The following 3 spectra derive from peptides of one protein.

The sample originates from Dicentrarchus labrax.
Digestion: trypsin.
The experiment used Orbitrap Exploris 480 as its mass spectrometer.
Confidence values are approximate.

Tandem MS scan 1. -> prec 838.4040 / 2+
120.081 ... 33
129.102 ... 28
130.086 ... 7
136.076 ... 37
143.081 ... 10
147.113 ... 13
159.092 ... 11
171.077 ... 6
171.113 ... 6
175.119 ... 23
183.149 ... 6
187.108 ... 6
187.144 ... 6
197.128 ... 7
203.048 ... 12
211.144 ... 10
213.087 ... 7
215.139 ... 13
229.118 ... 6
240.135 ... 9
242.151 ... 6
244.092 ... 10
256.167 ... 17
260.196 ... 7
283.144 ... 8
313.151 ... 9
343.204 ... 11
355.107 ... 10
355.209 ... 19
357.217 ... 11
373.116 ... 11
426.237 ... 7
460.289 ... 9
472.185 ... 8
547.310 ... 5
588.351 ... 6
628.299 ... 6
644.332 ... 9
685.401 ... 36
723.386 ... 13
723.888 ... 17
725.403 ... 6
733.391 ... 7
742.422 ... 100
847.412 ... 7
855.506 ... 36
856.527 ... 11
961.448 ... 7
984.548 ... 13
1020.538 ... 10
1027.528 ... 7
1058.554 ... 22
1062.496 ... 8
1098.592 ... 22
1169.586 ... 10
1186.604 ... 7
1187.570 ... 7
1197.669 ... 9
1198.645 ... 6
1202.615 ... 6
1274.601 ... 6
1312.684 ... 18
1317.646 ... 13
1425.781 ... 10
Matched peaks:
y1	147.113
y2	260.196
y5	547.310
y6	733.391
y9	1058.554
y10	1186.604
b1	203.048
y1-H2O	129.102
y1-NH3	130.086
y3-H2O	357.217
y10-NH3	1169.586
b3-H2O	373.116
b4-H2O	472.185
imm W	159.092
Rank 1: (ac)-C(cam)TSVQPVEWTADIK
How sure: 99%
Other possibilities: none close

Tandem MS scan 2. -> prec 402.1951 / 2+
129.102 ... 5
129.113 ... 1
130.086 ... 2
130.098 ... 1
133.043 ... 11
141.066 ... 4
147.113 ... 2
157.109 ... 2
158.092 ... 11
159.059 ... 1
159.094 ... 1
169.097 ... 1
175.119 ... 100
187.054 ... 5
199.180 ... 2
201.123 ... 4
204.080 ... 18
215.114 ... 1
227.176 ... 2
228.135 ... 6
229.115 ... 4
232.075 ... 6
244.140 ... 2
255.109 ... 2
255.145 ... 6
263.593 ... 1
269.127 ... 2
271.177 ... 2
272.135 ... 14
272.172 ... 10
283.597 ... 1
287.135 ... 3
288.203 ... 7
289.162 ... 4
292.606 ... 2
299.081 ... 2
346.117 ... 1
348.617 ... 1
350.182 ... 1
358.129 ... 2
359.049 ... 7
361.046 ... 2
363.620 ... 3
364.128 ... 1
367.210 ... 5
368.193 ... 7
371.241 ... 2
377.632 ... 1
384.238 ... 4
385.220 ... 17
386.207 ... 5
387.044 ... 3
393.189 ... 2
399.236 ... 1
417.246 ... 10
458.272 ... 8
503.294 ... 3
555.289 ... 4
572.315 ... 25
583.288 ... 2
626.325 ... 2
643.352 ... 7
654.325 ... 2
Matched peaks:
y1	175.119
y2	272.172
y3	371.241
y4	458.272
y5	572.315
y6	643.352
b2	232.075
b3	346.117
y1-H2O	157.109
y1-NH3	158.092
y2-NH3	255.145
y5-NH3	555.289
y6-NH3	626.325
a1	133.043
a2	204.080
p-H2O++	393.189
imm R	129.113
y1-NH3 M+1	159.094
Rank 1: C(cam)ANSVPR
How sure: 99%
Other possibilities: none close

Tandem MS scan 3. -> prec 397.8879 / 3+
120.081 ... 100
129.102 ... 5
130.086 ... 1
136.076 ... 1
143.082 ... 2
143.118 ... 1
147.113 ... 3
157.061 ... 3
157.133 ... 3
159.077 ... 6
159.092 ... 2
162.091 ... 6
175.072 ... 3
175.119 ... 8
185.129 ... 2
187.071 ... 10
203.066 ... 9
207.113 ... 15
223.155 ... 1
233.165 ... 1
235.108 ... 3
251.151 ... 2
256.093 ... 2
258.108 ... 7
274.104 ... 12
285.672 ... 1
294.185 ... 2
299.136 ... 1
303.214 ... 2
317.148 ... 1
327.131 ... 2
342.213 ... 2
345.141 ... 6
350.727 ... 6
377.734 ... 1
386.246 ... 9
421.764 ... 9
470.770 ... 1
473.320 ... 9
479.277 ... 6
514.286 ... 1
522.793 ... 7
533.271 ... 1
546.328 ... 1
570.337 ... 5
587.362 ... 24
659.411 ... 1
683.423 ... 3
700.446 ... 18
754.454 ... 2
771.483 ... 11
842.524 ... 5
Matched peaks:
y1	175.119
y2	303.214
y4	473.320
y5	587.362
y5++	294.185
y6	700.446
y6++	350.727
y7	771.483
y7++	386.246
y8	842.524
y8++	421.764
y9++	479.277
y10++	522.793
b2	235.108
y5-NH3	570.337
y5-NH3++	285.672
y6-NH3	683.423
y6-NH3++	342.213
y7-NH3	754.454
y7-NH3++	377.734
y9-NH3++	470.770
y10-NH3++	514.286
a2	207.113
internal AA	143.082
internal AL-CO	157.133
internal DA-CO	159.077
internal SD-CO	175.072
internal AL	185.129
internal DA	187.071
internal SD	203.066
internal SDA-H2O	256.093
internal DAA	258.108
internal SDA	274.104
internal SDAA	345.141
imm F	120.081
Rank 1: FSDAALNGIKR
How sure: 99%
Other possibilities: none close

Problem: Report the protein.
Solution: Zgc:152830 (zgc:152830, A0A8C4IL49).

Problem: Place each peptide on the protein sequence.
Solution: CTSVQPVEWTADIK (2-15), FSDAALNGIKR (88-98), CANSVPR (233-239).

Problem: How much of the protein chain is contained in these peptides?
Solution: Of the 517 residues in the protein, the peptides cover 32, or 6%.